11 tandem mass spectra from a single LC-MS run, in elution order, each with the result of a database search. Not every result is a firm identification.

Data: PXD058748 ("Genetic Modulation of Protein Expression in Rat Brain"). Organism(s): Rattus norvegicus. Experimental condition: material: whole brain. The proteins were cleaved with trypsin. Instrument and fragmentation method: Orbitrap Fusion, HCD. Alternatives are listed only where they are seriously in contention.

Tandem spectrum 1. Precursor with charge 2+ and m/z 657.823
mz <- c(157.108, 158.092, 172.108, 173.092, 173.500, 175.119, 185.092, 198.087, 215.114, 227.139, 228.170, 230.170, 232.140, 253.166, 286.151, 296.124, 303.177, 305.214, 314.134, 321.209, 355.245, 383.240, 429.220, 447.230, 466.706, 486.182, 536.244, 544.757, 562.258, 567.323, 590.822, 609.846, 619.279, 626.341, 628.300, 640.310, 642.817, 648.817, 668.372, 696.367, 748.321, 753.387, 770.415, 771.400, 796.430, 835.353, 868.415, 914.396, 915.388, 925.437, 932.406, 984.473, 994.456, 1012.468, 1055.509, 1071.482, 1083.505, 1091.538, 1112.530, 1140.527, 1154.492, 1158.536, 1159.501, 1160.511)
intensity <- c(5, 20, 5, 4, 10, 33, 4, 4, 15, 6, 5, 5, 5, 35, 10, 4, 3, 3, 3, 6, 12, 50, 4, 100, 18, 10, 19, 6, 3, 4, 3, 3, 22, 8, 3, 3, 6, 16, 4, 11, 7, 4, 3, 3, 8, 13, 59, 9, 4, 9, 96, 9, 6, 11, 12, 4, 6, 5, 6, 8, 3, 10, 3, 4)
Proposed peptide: [+42.0106]-ALRPSEGDGSAGR (near certain, 99%)
Formula: C52H87N19O21; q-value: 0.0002; Taxon: Rattus norvegicus; Precursor neutral mass: 1313.631 Da
Interpreted peaks: y5 = 447.23; y10 = 932.41; b8 = 868.42; b3 = 383.24; y1 = 175.12; y7 = 619.28; y1-NH3 = 158.09; y11-NH3 2+ = 536.24; y10 2+ = 466.71; parent-H2O 2+ = 648.82; y2-NH3 = 215.11; y9 = 835.35; a3 = 355.25; a11 = 1055.51; b6 = 696.37; b10 = 1012.47; PSEGD internal = 486.18; y3-NH3 = 286.15; y10-H2O = 914.40; a10 = 984.47; b9 = 925.44; b12 = 1140.53; y8 = 748.32; b11 = 1083.51; a12 = 1112.53; y11 2+ = 544.76; b10-H2O = 994.46; b2 = 227.14; y2 = 232.14; y1-H2O = 157.11; PSE-H2O internal = 296.12; PS internal = 185.09; a6 = 668.37; y5-H2O = 429.22; y10-NH3 = 915.39; b7 = 753.39; y11-NH3 = 1071.48; b5 = 567.32; y3 = 303.18; PSE internal = 314.13; y6 = 562.26

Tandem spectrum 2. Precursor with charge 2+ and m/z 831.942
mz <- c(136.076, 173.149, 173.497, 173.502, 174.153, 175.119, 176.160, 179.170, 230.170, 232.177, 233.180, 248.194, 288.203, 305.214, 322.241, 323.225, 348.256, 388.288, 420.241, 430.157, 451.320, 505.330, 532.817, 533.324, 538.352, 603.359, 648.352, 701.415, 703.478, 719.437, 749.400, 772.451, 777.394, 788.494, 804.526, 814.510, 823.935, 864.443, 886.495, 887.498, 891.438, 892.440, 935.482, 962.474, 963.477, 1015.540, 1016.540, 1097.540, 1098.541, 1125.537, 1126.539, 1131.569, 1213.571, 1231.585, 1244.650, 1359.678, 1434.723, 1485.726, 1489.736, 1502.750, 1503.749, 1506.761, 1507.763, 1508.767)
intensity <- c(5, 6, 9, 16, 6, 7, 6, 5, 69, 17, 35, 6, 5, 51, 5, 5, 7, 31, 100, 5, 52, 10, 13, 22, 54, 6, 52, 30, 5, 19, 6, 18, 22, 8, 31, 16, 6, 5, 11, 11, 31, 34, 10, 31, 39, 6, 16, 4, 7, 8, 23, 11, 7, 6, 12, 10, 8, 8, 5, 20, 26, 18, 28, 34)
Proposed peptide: [+304.2071]-DIDENAYSK[+304.2071] (near certain, 99%)
Formula: C60[13C]14H117N13[15N]4O25; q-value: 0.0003; Taxon: Rattus norvegicus; Precursor neutral mass: 1661.869 Da
Interpreted peaks: b1 = 420.24; y2 = 538.35; y1 = 451.32; b3 = 648.35; intact tag = 305.21; b5 isotope = 892.44; b5 = 891.44; b6 = 962.47; y3 = 701.42; b2 = 533.32; b4 = 777.39; y4 = 772.45; y5 isotope = 887.50; y5 = 886.50; a2 = 505.33; b7 = 1125.54; a4 = 749.40; y6 = 1015.54; DENA internal = 430.16; imm. Y = 136.08; a7 = 1097.54

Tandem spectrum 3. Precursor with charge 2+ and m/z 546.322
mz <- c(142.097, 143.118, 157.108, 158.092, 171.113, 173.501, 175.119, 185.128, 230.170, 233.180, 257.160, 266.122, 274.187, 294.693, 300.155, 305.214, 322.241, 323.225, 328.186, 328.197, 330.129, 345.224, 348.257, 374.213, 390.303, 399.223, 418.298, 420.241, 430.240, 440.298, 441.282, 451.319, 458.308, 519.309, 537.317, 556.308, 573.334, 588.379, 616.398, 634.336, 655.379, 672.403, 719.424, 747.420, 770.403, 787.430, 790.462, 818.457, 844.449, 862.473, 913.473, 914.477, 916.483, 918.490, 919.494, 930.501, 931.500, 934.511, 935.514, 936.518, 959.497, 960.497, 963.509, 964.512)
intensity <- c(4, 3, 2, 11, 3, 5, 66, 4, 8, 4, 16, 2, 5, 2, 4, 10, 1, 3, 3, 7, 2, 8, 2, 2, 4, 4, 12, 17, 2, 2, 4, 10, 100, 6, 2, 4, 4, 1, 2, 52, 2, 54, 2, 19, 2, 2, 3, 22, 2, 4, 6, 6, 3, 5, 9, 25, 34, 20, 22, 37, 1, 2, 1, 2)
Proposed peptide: [+304.2071]-EEALAVR (long shot, 30%)
Precursor neutral mass: 1090.629 Da
Interpreted peaks: y4 = 458.31; y1 = 175.12; b3 = 634.34; b5 = 818.46; b4 = 747.42; y2-NH3 = 257.16; y1-NH3 = 158.09; intact tag = 305.21; y3 = 345.22; y3-NH3 = 328.20; y2 = 274.19; y4-NH3 = 441.28; AL internal = 185.13; AV-CO internal = 143.12; AV internal = 171.11; a5 = 790.46; a4 = 719.42; y1-H2O = 157.11; y4-H2O = 440.30; parent-H2O 2+ = 537.32

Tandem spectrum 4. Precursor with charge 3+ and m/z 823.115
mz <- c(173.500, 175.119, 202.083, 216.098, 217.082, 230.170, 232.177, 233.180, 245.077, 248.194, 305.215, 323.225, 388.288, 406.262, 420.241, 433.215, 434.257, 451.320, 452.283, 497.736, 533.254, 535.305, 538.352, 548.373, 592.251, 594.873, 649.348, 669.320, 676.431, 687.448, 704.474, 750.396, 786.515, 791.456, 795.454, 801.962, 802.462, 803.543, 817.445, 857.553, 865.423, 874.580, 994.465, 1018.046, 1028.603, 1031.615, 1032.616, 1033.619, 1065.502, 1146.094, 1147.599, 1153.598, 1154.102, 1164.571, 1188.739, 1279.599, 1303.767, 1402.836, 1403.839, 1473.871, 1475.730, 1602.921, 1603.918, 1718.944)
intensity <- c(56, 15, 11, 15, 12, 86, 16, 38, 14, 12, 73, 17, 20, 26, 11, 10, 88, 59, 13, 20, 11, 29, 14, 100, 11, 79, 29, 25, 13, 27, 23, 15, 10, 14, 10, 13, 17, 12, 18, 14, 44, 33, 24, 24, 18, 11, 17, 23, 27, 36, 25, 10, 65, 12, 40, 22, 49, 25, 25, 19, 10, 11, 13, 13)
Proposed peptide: [+304.2071]-ETNTDEAVDSNIAVRPK[+304.2071] (near certain, 99%)
Formula: C92[13C]14H177N25[15N]4O37; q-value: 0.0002; Taxon: Rattus norvegicus; Precursor neutral mass: 2466.323 Da
Interpreted peaks: y2 = 548.37; b1 = 434.26; y8 2+ = 594.87; intact tag = 305.22; y1 = 451.32; y9 = 1303.77; b5 = 865.42; y8 = 1188.74; y5 = 874.58; b3 = 649.35; b2 = 535.31; y3-NH3 = 687.45; b7 = 1065.50; a1 = 406.26; y10 isotope = 1403.84; y10 = 1402.84; b6 = 994.47; y3 = 704.47; b9 = 1279.60; y11 = 1473.87; parent-NH3 3+ = 817.45; y12 2+ isotope = 802.46; TN internal = 216.10; b4 = 750.40; DE internal = 245.08; y5-NH3 = 857.55; y12 isotope = 1603.92; y12 2+ = 801.96; y4 = 803.54; b8 = 1164.57; TD internal = 217.08; SN internal = 202.08; y12 = 1602.92; y4-NH3 = 786.52

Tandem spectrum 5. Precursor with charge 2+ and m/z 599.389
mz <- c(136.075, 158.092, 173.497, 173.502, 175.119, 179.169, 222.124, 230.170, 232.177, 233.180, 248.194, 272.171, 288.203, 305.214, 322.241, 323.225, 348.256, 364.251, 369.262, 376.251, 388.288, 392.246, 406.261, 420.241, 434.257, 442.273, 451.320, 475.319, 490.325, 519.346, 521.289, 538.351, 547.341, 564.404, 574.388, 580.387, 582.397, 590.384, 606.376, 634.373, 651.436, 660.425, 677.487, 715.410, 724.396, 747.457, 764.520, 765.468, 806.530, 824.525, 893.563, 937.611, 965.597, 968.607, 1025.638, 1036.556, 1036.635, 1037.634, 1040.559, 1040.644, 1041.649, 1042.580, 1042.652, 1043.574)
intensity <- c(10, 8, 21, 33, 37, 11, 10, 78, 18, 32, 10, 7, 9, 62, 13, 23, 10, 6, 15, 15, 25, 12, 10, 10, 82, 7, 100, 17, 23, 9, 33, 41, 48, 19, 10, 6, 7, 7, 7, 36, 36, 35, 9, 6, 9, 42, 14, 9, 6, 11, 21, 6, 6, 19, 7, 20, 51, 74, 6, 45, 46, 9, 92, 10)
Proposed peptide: [+304.2071]-ELLLHIR (long shot, 25%) / [+304.2071]-ELLLHLR (long shot, 25%)
Precursor neutral mass: 1196.763 Da
Interpreted peaks (first sequence): b1 = 434.26; intact tag = 305.21; b2 = 547.34; y4 = 538.35; y1 = 175.12; y5 = 651.44; b3 = 660.43; y6 = 764.52; a1 = 406.26; a2 = 519.35; y2 = 288.20; y1-NH3 = 158.09; parent-H2O 2+ = 590.38

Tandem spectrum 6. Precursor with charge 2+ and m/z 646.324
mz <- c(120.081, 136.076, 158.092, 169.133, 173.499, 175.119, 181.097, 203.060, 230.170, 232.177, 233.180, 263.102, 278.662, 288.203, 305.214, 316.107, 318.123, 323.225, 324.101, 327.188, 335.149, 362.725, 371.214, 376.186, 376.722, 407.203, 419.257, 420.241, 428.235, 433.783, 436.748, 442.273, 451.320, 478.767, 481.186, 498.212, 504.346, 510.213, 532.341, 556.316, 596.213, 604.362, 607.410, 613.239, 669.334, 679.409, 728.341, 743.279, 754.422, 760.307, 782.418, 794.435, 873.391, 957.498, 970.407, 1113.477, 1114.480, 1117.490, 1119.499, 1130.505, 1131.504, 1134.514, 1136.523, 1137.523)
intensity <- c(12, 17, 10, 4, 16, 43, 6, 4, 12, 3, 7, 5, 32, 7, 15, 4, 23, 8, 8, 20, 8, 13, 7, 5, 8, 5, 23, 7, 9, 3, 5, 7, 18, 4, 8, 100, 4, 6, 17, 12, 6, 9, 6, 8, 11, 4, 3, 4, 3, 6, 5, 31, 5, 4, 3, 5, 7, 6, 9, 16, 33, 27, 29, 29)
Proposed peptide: [+304.2071]-NIFDYC[+57.0215]R (near certain, 99%)
Formula: C51[13C]7H87N13[15N]2O16S; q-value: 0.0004; Taxon: Rattus norvegicus; Precursor neutral mass: 1290.633 Da
Interpreted peaks: y3 = 498.21; y1 = 175.12; b4 = 794.44; b1 = 419.26; y2-NH3 = 318.12; b2 = 532.34; imm. Y = 136.08; intact tag = 305.21; imm. F = 120.08; y1-NH3 = 158.09; y2 = 335.15; y4 = 613.24; y3-NH3 = 481.19; YC[+57.0215] internal = 324.10; y5 = 760.31; y4-NH3 = 596.21; IFD internal = 376.19; y6 = 873.39; FD internal = 263.10; a2 = 504.35; b3 = 679.41; b5 = 957.50; y5-NH3 = 743.28

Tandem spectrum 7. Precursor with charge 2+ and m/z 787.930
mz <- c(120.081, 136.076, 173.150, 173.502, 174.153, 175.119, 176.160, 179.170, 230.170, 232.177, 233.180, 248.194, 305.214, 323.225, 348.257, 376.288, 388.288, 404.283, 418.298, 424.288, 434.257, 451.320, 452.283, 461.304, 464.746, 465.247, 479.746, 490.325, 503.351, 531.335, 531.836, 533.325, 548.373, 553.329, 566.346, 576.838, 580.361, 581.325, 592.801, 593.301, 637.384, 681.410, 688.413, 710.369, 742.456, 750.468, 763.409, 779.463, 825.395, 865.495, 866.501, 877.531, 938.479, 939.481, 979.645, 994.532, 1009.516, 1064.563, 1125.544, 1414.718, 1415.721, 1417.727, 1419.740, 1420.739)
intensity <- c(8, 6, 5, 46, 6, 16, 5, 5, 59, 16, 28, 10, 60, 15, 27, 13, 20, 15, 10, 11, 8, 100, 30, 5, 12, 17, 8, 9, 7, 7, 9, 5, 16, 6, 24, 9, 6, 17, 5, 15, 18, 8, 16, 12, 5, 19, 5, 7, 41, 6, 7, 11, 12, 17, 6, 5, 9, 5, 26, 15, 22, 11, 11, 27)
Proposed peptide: [+304.2071]-EFEDIADK[+304.2071] (toss-up, 45%) / [+304.2071]-EFEDIDAK[+304.2071] (long shot, 30%)
Precursor neutral mass: 1573.845 Da
Interpreted peaks (first sequence): y1 = 451.32; intact tag = 305.21; b4 = 825.40; y2 = 566.35; y4 = 750.47; y3 = 637.38; b2 = 581.33; b5 = 938.48; b3 = 710.37; b6 = 1009.52; imm. F = 120.08; b1 = 434.26; a2 = 553.33; y5 = 865.50; y6 = 994.53

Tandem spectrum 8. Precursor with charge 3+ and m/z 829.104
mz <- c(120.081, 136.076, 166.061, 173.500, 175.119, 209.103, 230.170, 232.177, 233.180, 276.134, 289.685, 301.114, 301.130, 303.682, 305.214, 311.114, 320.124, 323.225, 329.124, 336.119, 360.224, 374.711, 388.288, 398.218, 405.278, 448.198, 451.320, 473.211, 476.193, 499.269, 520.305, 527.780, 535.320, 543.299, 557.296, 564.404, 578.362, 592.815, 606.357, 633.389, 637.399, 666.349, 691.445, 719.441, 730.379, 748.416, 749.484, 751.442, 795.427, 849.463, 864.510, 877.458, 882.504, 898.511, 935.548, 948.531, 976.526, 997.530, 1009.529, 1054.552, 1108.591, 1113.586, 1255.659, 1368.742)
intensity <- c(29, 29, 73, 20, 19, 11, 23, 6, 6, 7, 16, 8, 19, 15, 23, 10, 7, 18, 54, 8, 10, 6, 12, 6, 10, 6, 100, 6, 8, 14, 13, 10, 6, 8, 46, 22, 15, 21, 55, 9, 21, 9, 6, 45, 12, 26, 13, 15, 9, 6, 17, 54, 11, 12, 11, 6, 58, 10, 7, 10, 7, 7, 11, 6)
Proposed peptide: [+304.2071]-SQLDEVHAFQQFNWK[+304.2071] (near certain, 99%)
Formula: C102[13C]14H171N25[15N]4O31; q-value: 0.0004; Taxon: Rattus norvegicus; Precursor neutral mass: 2484.290 Da
Interpreted peaks: y1 = 451.32; b6 = 976.53; b5 = 877.46; b7 2+ = 557.30; imm. F = 120.08; b4 = 748.42; intact tag = 305.21; b8 2+ = 592.82; y2 = 637.40; y3 = 751.44; b2 = 520.31; y4 = 898.51; b10 2+ = 730.38; b3 = 633.39; b9 2+ = 666.35; b7 = 1113.59; a6 = 948.53; FNW internal = 448.20; a5 = 849.46

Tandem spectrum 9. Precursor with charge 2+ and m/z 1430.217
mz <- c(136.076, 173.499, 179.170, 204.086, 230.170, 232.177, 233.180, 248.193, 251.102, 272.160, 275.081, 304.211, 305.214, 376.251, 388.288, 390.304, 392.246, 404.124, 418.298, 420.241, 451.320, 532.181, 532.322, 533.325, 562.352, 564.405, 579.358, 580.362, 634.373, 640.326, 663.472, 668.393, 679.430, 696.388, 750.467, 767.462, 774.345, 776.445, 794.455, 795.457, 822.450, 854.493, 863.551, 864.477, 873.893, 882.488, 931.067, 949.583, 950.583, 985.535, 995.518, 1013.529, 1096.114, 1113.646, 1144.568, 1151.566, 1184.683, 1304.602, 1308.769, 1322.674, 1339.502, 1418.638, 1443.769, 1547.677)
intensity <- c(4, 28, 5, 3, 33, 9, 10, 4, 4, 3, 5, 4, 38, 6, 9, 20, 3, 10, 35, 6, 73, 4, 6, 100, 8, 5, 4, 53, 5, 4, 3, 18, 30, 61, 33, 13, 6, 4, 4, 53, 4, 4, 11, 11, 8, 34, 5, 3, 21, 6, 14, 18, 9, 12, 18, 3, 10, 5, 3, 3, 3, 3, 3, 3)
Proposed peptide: [+304.2071]-LDYVSMMC[+57.0215]NEQAYSLAVEK[+304.2071] (near certain, 99%)
Formula: C112[13C]14H201N25[15N]4O39S3; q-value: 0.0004; Precursor neutral mass: 2858.419 Da
Interpreted peaks: b2 = 533.33; y1 = 451.32; b3 = 696.39; y2 = 580.36; b4 = 795.46; intact tag = 305.21; b1 = 418.30; b5 = 882.49; y4 = 750.47; y3 = 679.43; y6 = 950.58; a1 = 390.30; b6 = 1013.53; a3 = 668.39; b7 = 1144.57; b6-H2O = 995.52; a4 = 767.46; y7 = 1113.65; y5 = 863.55; b5-H2O = 864.48; y8 = 1184.68; C[+57.0215]NE internal = 404.12; y2-H2O = 562.35; a6 = 985.54; C[+57.0215]N internal = 275.08; b8 = 1304.60; C[+57.0215]NEQ internal = 532.18; a5 = 854.49; imm. Y = 136.08; YS internal = 251.10; b9 = 1418.64; SLA internal = 272.16; b10 = 1547.68

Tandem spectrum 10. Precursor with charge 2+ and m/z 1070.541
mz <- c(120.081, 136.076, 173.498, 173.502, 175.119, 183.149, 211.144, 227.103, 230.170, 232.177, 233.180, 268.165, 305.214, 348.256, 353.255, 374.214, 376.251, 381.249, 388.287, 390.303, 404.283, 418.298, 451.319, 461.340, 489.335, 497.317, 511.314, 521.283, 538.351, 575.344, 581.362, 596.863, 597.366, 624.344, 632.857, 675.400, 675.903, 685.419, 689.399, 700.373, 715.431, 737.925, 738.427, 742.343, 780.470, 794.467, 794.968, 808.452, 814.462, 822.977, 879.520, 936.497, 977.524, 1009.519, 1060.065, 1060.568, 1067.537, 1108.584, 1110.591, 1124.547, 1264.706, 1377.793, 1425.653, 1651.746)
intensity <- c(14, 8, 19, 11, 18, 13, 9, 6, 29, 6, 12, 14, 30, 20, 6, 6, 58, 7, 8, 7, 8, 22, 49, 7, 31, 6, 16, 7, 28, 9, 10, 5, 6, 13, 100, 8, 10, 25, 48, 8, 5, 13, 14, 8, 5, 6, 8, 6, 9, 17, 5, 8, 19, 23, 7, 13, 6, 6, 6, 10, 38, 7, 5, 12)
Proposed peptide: [+304.2071]-ALPEWDDNFNIFAAGR (very likely, 90%)
Formula: C92[13C]7H143N23[15N]2O28; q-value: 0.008; Taxon: Rattus norvegicus; Precursor neutral mass: 2139.067 Da
Interpreted peaks: b1 = 376.25; b2 = 489.34; intact tag = 305.21; y9 = 1009.52; a1 = 348.26; y1 = 175.12; imm. F = 120.08; y14 = 1651.75; y10 = 1124.55; a2 = 461.34; y5 = 521.28; y4 = 374.21; b4 = 715.43; y12 = 1425.65

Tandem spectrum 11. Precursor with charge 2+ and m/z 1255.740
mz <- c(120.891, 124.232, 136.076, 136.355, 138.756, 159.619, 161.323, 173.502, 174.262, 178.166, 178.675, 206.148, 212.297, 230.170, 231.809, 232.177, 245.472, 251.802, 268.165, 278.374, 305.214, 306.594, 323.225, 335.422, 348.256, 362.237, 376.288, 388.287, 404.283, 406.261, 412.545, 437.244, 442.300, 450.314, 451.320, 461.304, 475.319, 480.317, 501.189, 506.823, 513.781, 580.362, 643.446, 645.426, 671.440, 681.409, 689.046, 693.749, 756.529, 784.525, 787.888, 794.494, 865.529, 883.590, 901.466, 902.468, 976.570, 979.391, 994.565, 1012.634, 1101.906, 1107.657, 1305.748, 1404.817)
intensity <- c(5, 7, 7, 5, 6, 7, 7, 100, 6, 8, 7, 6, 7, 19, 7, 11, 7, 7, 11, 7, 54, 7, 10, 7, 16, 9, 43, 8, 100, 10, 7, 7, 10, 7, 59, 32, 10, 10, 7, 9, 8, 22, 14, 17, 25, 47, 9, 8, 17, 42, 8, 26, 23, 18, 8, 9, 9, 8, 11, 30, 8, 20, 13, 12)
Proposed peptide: [+304.2071]-VGPLLVEYEVLEALTEK[+304.2071] (very likely, 90%)
Formula: C104[13C]14H194N20[15N]4O34; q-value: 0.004; Taxon: Rattus norvegicus; Precursor neutral mass: 2509.465 Da
Interpreted peaks: b1 = 404.28; y1 = 451.32; intact tag = 305.21; y3 = 681.41; a1 = 376.29; b5 = 784.53; b2 = 461.30; b7 = 1012.63; y4 = 794.49; b4 = 671.44; y5 = 865.53; y2 = 580.36; y7 = 1107.66; b6 = 883.59; a5 = 756.53; a4 = 643.45; y6 = 994.57; GPL internal = 268.17; y6-H2O = 976.57; imm. Y = 136.08